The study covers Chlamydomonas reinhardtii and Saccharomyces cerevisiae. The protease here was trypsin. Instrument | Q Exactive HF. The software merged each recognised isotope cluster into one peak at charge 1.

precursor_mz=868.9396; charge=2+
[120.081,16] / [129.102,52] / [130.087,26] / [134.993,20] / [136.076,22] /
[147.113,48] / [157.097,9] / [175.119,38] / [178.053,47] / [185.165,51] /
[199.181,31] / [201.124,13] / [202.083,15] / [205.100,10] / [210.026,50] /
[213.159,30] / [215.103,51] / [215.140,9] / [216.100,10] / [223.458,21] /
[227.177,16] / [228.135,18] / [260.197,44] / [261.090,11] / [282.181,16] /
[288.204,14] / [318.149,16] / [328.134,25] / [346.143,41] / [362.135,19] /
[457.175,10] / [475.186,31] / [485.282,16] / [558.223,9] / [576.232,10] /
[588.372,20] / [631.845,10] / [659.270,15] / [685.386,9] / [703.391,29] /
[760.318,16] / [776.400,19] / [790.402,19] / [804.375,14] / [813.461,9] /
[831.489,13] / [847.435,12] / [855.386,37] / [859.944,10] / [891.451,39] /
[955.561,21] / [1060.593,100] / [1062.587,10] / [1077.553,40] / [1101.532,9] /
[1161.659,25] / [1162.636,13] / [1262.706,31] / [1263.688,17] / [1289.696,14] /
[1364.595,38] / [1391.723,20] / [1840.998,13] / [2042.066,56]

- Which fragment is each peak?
  y1 +K: 147.113
y2 +L: 260.197
y5 +TNI: 588.372
y6 +D: 703.391
y7 +K: 831.489
y9 +TQ: 1060.593
y10 +T: 1161.659
y11 +T: 1262.706
y11++: 631.845
y12 +E: 1391.723
b2 +[Acetyl]-AT: 215.103
b3 +M: 346.143
b4 +E: 475.186
b5 +T: 576.232
b12: 1364.595
y1-H2O: 129.102
y1-NH3: 130.087
y6-H2O: 685.386
b3-H2O: 328.134
b4-H2O: 457.175
b5-H2O: 558.223
b6-H2O: 659.270
b7-H2O: 760.318
a3: 318.149
precursor-H2O++: 859.944
internal IL-CO: 199.181
internal TN: 216.100
internal IL: 227.177
internal NI: 228.135
internal ME: 261.090
internal TME: 362.135

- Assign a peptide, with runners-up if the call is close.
  [Acetyl]-ATMETTTQKDTNILK [99%]

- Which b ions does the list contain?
  b2, b3, b4, b5 and b12.

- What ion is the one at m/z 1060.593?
  The identity of the m/z 1060.593 peak is y9: the last 9 residues (TQKDTNILK), charge 1+.